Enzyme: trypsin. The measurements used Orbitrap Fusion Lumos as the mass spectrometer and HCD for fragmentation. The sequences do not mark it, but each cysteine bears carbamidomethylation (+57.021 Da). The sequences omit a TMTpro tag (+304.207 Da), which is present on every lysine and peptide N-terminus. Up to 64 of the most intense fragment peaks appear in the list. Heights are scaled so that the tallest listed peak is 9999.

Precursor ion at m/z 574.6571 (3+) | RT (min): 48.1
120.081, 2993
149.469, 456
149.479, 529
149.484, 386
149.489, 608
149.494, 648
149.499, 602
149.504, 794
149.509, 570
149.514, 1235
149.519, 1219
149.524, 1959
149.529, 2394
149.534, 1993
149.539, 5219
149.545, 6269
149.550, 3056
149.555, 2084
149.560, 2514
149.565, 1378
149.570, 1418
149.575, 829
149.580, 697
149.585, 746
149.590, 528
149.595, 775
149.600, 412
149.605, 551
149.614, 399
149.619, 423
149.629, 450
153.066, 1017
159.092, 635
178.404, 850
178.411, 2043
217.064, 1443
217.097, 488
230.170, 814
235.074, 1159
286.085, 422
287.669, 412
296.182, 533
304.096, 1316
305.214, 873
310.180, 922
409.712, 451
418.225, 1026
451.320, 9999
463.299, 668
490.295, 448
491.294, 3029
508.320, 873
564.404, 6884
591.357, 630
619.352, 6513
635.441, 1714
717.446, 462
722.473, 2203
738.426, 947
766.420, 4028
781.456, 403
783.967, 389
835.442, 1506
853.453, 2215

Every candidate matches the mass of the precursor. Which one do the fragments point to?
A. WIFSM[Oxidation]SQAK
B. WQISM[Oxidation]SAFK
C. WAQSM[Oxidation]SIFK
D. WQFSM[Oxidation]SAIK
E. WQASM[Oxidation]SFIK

D, WQFSM[Oxidation]SAIK.

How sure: confident, 99%
Matched peaks:
451.32: y_1
564.40: y_2
635.44: y_3
722.47: y_4
491.29: b_1
619.35: b_2
766.42: b_3
853.45: b_4
835.44: b_4-H2O
463.30: a_1
591.36: a_2
738.43: a_3
217.06: SM[Oxidation]-H2O internal
235.07: SM[Oxidation] internal
120.08: imm F
159.09: imm W
305.21: tag ion